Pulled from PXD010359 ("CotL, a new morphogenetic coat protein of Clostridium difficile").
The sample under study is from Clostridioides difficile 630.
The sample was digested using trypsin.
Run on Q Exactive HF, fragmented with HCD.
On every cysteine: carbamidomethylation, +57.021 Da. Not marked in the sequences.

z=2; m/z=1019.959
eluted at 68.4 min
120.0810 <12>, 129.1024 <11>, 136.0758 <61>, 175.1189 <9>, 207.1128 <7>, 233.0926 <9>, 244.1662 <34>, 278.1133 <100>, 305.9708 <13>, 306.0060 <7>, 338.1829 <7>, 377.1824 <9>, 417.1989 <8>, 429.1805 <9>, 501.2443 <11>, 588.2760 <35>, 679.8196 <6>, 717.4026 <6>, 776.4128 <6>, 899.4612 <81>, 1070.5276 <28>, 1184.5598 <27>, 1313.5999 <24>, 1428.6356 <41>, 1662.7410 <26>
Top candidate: YNVSFDENGNPTLSYYR [almost certain]
Calculated mass: 2037.9068 Da
Explained intensity: 80%
Protein match: Glycosyl transferase, family 2 (CD630_33500, Q180J5)
Position in protein: 113-129
Neutral mass: 2037.903 Da
Order not shown by the fragments: Y1-N2, S4-F5, G9-N10, P11-L13
Assigned peaks: {"b(2)": 278.1133, "y(7)": 899.4612, "imm(Y)": 136.0758, "y(12)": 1428.6356, "y(4)": 588.2760, "y(9)": 1070.5276, "y(10)": 1184.5598, "y(14)": 1662.7410, "y(11)": 1313.5999, "imm(F)": 120.0810, "y(3)": 501.2443, "b(3)": 377.1824, "y(1)": 175.1189, "y(2)": 338.1829}